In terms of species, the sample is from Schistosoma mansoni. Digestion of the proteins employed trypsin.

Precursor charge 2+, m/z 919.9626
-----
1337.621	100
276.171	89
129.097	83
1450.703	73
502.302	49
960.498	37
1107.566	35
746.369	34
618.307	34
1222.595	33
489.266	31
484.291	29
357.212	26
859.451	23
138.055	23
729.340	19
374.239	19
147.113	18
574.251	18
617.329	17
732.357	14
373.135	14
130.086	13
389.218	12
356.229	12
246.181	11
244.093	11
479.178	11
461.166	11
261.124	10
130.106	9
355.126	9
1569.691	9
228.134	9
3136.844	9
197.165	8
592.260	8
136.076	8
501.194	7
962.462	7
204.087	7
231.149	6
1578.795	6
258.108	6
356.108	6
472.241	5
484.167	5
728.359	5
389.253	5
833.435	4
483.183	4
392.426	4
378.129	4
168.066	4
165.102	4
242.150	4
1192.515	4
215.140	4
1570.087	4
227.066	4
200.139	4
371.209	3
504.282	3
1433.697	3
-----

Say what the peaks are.
mz,ion
130.086,y1-NH3+
147.113,y1+
200.139,int(QV-CO)
215.140,int(TI)
228.134,int(QV)
242.150,int(IQ)
244.093,int(DQ)
246.181,y2+
258.108,int(QE)
261.124,b2+
276.171,int(FK)
355.126,int(QED-H2O)
356.229,y3-H2O+
357.212,y3-NH3+
371.209,b3-H2O+
373.135,int(QED)
374.239,y3+
378.129,int(DDF)
389.218,b3+
389.253,int(FKI)
472.241,y4-NH3+
479.178,int(DDFT)
484.291,b4-H2O+
489.266,y4+
501.194,int(QEDQ)
502.302,b4+
504.282,int(FKID)
617.329,b5+
618.307,y5+
728.359,y6-H2O+
729.340,y6-NH3+
732.357,b6+
746.369,y6+
859.451,y7+
960.498,y8+
962.462,b8-H2O+
1107.566,y9+
1222.595,y10+
1337.621,y11+
1450.703,y12+
1578.795,y13+

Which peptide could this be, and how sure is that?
{"(ac)-AFKIDDFTIQEDQVK": "near certain, 99%"}

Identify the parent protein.
20 kDa calcium-binding protein (SM20, P15845), residues 2 to 16; number of other genes with the same peptide: 2.